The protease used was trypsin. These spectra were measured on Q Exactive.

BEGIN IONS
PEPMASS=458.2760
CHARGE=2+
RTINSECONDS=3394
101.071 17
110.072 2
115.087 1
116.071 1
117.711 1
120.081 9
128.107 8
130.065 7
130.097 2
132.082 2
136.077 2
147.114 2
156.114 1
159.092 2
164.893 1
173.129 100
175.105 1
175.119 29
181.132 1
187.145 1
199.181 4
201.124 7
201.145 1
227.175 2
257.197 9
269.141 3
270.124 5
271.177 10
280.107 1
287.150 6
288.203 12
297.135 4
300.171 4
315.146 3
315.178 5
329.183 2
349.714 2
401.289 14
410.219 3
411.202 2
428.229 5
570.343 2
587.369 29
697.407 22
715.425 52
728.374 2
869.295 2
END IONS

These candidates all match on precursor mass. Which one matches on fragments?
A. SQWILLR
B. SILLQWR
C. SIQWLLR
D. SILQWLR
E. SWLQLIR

C: SIQWLLR.

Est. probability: 0.99
Explained peaks: imm(Q) (101.071) | imm(W) (159.092) | a2 (173.129) | y1 (175.119) | int(LL-28) (199.181) | b2 (201.124) | int(LL) (227.175) | y2-17 (271.177) | int(QW-28) (287.150) | y2 (288.203) | int(WL) (300.171) | int(QW) (315.146) | b3 (329.183) | y3 (401.289) | int(IQW) (428.229) | y4-17 (570.343) | y4 (587.369) | y5 (715.425)